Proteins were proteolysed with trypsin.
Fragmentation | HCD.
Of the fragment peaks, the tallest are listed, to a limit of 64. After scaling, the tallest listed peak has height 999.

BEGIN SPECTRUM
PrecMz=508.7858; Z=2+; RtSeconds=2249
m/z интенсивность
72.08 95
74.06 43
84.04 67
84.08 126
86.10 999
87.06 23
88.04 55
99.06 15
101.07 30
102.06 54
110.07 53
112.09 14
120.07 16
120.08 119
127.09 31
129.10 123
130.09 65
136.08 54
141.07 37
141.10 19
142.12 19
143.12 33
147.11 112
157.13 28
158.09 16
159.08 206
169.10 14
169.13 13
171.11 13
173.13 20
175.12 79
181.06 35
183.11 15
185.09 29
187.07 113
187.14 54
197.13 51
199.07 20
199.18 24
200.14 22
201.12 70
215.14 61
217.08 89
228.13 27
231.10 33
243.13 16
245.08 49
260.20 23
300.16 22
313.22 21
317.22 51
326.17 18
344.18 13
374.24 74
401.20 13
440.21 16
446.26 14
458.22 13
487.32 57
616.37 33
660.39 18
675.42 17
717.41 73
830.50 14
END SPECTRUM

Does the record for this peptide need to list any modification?
No reportable modification.

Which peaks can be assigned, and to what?
147.11: y1 +K | 260.20: y2 +I | 317.22: y3 +G | 374.24: y4 +G | 487.32: y5 +I | 616.37: y6 +E | 717.41: y7 +T | 830.50: y8 +L | 187.07: b2 +DA | 300.16: b3 +L | 401.20: b4 +T | 129.10: y1-H2O | 130.09: y1-NH3 | 88.04: a1 | 159.08: a2 | 143.12: int IG-CO | 171.11: int IG | 187.14: int LT-CO | 197.13: int LT-H2O | 215.14: int LT | 228.13: int IGG | 231.10: int TE | 243.13: int EI | 326.17: int LTE-H2O | 344.18: int LTE | 74.06: imm. T | 84.04: imm. E-H2O | 84.08: imm. K-NH3 | 86.10: imm. L/I | 102.06: imm. E

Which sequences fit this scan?
DALTEIGGIK - 0.99

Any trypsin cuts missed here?
Zero.

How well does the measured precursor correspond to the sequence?
The theoretical value, m/z 508.7848, yields a relative error of +2.0 ppm.

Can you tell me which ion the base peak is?
The m/z 86.10 peak is imm. L/I, meaning the immonium ion of leucine or isoleucine.

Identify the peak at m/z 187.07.
It is b2 at m/z 187.07: the first 2 residues (DA), charge 1+.